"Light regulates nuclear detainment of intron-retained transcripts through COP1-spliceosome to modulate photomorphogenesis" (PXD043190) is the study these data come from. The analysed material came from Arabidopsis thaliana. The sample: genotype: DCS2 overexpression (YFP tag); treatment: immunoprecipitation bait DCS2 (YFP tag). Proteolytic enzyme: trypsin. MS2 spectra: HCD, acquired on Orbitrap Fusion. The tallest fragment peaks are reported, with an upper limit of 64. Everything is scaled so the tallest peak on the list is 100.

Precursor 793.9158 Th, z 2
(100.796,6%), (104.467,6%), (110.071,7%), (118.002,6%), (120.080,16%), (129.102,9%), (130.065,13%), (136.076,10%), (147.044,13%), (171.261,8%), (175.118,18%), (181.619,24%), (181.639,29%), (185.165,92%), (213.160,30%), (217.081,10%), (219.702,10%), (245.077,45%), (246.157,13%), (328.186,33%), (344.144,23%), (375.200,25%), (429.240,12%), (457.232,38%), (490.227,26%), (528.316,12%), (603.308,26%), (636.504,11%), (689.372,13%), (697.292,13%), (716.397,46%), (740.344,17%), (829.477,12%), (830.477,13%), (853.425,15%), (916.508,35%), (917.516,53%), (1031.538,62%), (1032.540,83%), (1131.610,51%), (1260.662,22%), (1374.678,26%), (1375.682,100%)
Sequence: VIDEVDSILIDEAR
Match confidence: 0.99
Formula: C68H115N17O26
Theoretical neutral mass: 1585.8199 Da
Precursor error: -1.8 ppm
Intensity explained: 53%
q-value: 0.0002
Assigned peaks: y1+ (175.118), a2+ (185.165), b2+ (213.160), internal DE-CO (217.081), internal DE (245.077), y2+ (246.157), b3+ (328.186), internal DEV (344.144), y3+ (375.200), b4+ (457.232), y4+ (490.227), y5+ (603.308), y6+ (716.397), b7-H2O+ (740.344), y7+ (829.477), y7+ M+1 (830.477), b8-H2O+ (853.425), y8+ (916.508), y9+ (1031.538), y12+ (1374.678)